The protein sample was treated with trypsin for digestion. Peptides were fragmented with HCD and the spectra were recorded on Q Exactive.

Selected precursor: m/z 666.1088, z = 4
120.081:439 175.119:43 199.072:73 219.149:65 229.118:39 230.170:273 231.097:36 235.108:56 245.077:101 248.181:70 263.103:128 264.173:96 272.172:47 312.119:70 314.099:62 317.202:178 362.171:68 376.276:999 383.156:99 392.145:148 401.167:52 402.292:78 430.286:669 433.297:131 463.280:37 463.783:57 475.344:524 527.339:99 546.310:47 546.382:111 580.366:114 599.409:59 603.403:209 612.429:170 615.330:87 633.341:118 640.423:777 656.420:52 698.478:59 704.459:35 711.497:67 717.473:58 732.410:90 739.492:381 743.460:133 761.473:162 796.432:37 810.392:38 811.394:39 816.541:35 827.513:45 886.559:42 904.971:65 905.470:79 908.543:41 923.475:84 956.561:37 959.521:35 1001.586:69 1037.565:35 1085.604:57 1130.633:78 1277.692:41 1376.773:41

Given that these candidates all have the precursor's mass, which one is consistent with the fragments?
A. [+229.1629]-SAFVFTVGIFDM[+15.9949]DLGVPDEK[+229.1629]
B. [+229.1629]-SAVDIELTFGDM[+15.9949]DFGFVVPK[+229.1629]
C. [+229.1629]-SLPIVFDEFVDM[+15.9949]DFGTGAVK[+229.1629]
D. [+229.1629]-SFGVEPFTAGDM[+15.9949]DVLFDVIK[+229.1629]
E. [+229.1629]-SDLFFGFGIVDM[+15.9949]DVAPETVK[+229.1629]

The answer is C.

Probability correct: 0.90
Ions assigned:
376.28 → y1
640.42 → b4
430.29 → b2
475.34 → y2
120.08 → F immonium
739.49 → b5
230.17 → intact tag
603.40 → y4
317.20 → b1
612.43 → a4
761.47 → y6
392.15 → int FDE
743.46 → y6-H2O
263.10 → int FD
546.38 → y3
245.08 → int DE
527.34 → b3
402.29 → a2
1130.63 → b8
1001.59 → b7
362.17 → int VFD
711.50 → a5
235.11 → int FD-CO
886.56 → b6
1277.69 → b9
1376.77 → b10
908.54 → y7